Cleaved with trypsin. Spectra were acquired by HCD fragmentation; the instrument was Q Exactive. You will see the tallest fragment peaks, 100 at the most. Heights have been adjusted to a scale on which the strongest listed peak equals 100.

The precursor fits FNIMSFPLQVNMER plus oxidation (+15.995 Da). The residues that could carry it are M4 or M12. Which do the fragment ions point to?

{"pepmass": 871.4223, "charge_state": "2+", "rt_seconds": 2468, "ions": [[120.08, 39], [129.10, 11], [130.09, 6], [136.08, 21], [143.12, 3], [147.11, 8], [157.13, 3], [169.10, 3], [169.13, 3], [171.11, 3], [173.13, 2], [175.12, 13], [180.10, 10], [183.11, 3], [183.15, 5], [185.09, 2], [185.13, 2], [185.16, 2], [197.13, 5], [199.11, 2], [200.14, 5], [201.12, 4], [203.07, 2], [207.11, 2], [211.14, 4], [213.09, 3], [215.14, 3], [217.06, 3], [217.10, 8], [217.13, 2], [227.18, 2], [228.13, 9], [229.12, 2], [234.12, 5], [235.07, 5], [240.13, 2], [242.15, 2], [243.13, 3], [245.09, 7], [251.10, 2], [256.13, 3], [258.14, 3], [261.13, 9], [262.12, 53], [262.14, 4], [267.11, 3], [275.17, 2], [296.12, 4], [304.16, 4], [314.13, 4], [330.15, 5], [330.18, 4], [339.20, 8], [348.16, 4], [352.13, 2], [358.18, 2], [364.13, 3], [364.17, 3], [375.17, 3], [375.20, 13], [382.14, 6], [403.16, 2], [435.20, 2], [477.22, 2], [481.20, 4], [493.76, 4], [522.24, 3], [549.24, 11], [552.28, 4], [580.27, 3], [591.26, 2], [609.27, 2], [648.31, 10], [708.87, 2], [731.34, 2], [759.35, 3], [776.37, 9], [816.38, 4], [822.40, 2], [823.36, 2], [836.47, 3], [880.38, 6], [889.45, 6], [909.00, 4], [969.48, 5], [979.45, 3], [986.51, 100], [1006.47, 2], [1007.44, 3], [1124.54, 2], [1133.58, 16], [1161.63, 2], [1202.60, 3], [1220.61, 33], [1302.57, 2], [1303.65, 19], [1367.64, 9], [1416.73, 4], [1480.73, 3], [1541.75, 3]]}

FNIM[Oxidation]SFPLQVNMER, with M4 as the site. The signal assigned to y8+ at 986.51, y9+ at 1133.58 and y10+ at 1220.61 is compatible with M4 and not with M12.

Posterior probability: 0.99
Labelled peaks: 986.51 (y8+), 262.12 (b2+), 120.08 (Imm-F), 1220.61 (y10+), 1303.65 (y11-CH4SO+), 1133.58 (y9+), 175.12 (y1+), 375.20 (b3+), 549.24 (y4+), 648.31 (y5+), 228.13 (int(NI)), 776.37 (y6+), 1367.64 (y11+), 261.13 (int(IM[Oxidation])), 339.20 (int(PLQ)), 245.09 (b2-NH3+), 889.45 (y7+), 382.14 (int(M[Oxidation]SF)), 183.15 (int(PL-CO)), 330.15 (int(IM[Oxidation]S-H2O)), 200.14 (int(NI-CO)), 235.07 (int(M[Oxidation]S)), 234.12 (a2+), 969.48 (y8-NH3+), 348.16 (int(IM[Oxidation]S)), 1416.73 (y12-CH4SO+), 211.14 (int(PL)), 304.16 (y2+), 493.76 (y8++), 522.24 (b4+), 375.17 (int(NIM[Oxidation])), 364.13 (int(M[Oxidation]SF-H2O)), 1202.60 (y10-H2O+), 217.06 (int(M[Oxidation]S-H2O)), 1480.73 (y12+), 435.20 (y3+), 242.15 (int(LQ)), 609.27 (b5+), 358.18 (b3-NH3+), 591.26 (b5-H2O+)